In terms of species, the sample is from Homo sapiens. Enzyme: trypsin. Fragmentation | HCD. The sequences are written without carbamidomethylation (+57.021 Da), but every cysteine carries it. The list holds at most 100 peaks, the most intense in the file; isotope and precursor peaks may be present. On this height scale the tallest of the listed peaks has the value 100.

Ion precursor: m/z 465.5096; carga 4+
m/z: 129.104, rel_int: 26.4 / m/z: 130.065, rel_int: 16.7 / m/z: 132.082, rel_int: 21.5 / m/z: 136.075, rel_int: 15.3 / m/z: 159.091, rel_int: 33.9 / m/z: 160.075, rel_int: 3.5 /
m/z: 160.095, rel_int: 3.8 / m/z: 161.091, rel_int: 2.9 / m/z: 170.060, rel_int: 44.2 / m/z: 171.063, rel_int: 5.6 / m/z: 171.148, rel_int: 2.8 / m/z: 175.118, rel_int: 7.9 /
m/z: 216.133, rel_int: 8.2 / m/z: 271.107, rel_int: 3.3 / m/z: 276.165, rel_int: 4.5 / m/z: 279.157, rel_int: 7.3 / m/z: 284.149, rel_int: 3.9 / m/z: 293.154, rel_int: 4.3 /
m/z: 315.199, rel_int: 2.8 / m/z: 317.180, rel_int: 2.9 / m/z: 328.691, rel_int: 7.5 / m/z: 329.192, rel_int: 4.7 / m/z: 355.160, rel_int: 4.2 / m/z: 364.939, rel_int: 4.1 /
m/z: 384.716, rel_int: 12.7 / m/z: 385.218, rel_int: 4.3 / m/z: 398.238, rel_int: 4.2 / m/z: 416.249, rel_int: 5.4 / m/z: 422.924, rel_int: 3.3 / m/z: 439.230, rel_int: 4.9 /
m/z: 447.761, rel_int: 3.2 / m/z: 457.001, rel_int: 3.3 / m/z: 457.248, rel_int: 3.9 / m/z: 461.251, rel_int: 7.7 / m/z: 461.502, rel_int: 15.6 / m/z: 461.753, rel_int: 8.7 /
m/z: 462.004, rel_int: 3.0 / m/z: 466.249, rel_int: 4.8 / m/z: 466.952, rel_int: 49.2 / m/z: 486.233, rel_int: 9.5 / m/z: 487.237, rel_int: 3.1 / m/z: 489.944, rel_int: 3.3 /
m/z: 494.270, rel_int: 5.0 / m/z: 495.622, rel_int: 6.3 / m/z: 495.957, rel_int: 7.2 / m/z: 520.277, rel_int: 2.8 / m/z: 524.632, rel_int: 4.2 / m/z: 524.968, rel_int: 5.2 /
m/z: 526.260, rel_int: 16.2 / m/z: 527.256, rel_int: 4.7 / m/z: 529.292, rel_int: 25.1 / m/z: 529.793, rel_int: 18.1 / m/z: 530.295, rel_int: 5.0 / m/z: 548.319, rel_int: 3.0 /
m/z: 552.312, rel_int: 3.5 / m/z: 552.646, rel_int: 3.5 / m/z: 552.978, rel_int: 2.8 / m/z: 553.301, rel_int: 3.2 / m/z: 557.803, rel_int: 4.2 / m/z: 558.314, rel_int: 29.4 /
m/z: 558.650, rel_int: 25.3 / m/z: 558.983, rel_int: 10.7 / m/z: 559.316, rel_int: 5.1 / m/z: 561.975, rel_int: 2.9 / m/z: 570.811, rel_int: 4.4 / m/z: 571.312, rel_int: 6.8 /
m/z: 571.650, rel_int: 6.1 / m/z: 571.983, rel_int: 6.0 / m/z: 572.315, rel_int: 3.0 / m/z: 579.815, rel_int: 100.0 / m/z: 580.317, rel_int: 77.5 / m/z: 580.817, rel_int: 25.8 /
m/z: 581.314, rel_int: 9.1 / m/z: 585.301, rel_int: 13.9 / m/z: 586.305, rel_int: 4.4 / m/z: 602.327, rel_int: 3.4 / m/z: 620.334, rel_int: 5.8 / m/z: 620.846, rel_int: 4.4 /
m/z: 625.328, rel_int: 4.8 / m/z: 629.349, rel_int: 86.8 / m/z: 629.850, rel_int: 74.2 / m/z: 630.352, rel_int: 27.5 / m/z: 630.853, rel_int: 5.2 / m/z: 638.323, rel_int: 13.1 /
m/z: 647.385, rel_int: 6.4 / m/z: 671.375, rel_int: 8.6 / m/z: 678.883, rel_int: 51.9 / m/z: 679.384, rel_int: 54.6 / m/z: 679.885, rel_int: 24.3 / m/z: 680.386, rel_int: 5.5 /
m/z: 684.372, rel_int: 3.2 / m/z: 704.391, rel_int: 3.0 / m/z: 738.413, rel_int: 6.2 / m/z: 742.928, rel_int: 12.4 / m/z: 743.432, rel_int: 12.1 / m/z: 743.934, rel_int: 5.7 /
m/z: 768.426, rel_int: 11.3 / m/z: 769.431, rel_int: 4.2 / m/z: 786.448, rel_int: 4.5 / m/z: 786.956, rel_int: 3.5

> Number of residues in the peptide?
It contains 15 residues.

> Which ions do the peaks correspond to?
579.82 y9++ | 629.35 y10++ | 580.32 y9++ M+1 | 629.85 y10++ M+1 | 679.38 y11++ M+1 | 678.88 y11++ | 159.09 immonium W | 558.31 y14+++ | 630.35 y10++ M+2 | 580.82 y9++ M+2 | 558.65 y14+++ M+1 | 529.29 y8++ | 679.89 y11++ M+2 | 529.79 y8++ M+1 | 526.26 y4+ | 461.50 parent-NH3++++ M+1 | 136.08 immonium Y | 585.30 b5-NH3+ | 742.93 y12++ | 743.43 y12++ M+1 | 558.98 y14+++ M+2 | 486.23 b4-NH3+ | 581.31 y9++ M+3 | 461.75 parent-NH3++++ M+2 | 216.13 internal-SK | 175.12 y1+ | 461.25 parent-NH3++++ | 495.96 y12+++ M+1 | 495.62 y12+++ | 738.41 y6+ | 743.93 y12++ M+2 | 680.39 y11++ M+3 | 416.25 internal-TSKV | 524.97 y13+++ M+1 | 630.85 y10++ M+3 | 559.32 y14+++ M+3 | 530.30 y8++ M+2 | 439.23 y3+ | 625.33 y5+ | 786.45 y13++ | 276.17 y2+ | 586.31 b5-NH3+ M+1 | 570.81 y9-H2O++ | 293.15 b5-NH3++ | 524.63 y13+++ | 160.10 immonium W M+1 | 786.96 y13++ M+1 | 602.33 b5+ | 684.37 b6-NH3+ | 447.76 y7++ | 487.24 b4-NH3+ M+1 | 462.00 parent-NH3++++ M+3 | 317.18 internal-TSK | 315.20 internal-SKV

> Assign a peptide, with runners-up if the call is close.
1. WTSKVVTYRIVSYTR | 0.99

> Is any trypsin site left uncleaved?
2 in total, after K4 and R9.